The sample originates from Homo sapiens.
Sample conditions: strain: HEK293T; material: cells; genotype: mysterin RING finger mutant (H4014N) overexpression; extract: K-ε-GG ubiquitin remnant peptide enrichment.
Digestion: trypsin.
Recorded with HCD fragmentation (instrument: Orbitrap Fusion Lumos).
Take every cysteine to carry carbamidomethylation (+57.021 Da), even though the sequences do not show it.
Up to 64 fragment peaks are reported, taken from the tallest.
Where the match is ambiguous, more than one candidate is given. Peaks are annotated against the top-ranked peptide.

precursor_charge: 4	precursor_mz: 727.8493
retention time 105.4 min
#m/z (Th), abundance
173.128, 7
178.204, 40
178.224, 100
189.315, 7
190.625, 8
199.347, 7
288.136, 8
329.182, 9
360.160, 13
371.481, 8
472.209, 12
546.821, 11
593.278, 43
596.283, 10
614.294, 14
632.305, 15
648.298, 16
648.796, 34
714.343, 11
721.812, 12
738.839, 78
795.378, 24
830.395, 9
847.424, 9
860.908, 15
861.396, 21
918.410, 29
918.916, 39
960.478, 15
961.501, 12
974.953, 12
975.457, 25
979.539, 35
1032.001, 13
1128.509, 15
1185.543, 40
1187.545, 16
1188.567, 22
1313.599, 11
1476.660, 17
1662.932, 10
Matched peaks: y3 +CHR (472.209); y4 +K(gg) (714.343); y8 (1128.509); y9 +G (1185.543); y9 2+ (593.278); y10 +Q (1313.599); y11 +Y (1476.660); y11 2+ (738.839); y12 2+ +I (795.378); y13 2+ +M (860.908); y14 2+ +D (918.410); y15 2+ +L (974.953); b6 (632.305); b9 +SQI (960.478); y10-H2O 2+ (648.298); y10-NH3 2+ (648.796); b6-H2O (614.294); internal TW (288.136); internal SQI (329.182); internal LDM (360.160); y14 2+ iso1 (918.916); y15 2+ iso1 (975.457)
Putative IDs:
- SGTTWVSQILDMIYQGGDLEK(gg)CHR [very likely]
Modifications: a diglycine remnant of ubiquitin on K21
Monoisotopic mass: 2907.3644 Da
Bonds covered: 11 of 23
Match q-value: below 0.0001
Order taken from the database: S1-V6, S7-I9, G17-E20, C22-R24